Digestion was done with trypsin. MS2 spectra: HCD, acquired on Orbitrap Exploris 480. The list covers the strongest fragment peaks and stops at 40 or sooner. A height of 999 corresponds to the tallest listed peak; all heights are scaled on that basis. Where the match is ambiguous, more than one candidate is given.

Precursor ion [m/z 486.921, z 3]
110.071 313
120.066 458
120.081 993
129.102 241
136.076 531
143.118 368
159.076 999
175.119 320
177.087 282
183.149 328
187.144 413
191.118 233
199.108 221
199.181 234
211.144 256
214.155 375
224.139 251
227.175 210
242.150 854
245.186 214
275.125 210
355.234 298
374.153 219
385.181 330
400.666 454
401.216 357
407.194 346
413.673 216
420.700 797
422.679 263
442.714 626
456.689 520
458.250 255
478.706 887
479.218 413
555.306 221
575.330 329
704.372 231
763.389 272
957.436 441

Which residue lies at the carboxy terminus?
T, threonine.

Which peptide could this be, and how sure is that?
HHC(cam)PNTPIILVGT (confidence 0.99)

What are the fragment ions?
y2-H2O (159.08), y1 (120.07), b8 (957.44), b8^2 (479.22), imm. H (110.07), y2 (177.09), b7^2 (422.68), b6^2 (374.15), b7-H2O^2 (413.67), b2 (275.13)